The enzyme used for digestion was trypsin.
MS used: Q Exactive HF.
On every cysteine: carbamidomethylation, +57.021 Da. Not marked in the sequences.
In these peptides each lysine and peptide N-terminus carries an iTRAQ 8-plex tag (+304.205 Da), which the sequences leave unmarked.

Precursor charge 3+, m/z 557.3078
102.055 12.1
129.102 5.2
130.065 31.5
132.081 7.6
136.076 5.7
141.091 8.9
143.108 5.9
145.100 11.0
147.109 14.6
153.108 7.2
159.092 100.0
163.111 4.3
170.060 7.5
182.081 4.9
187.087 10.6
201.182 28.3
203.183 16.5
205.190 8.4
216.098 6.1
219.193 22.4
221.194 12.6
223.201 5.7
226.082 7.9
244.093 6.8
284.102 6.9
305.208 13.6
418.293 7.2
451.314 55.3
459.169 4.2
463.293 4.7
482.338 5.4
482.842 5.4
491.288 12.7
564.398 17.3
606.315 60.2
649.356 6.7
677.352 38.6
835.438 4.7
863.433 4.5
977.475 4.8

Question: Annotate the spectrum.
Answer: 451.314 y1+ | 564.398 y2+ | 491.288 b1+ | 606.315 b2+ | 677.352 b3+ | 863.433 b4+ | 977.475 b5+ | 463.293 a1+ | 649.356 a3+ | 835.438 a4+ | 216.098 internal NE-CO | 226.082 internal NE-H2O | 244.093 internal NE | 102.055 E immonium | 159.092 W immonium | 305.208 intact tag

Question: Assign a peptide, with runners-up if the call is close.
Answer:
1. WDAWNELK	0.99

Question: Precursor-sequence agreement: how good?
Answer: By calculation the m/z is 557.3101, which means an error of -4.2 ppm.

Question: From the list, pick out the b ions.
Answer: b1, b2, b3, b4 and b5.

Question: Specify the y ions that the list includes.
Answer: y1 and y2.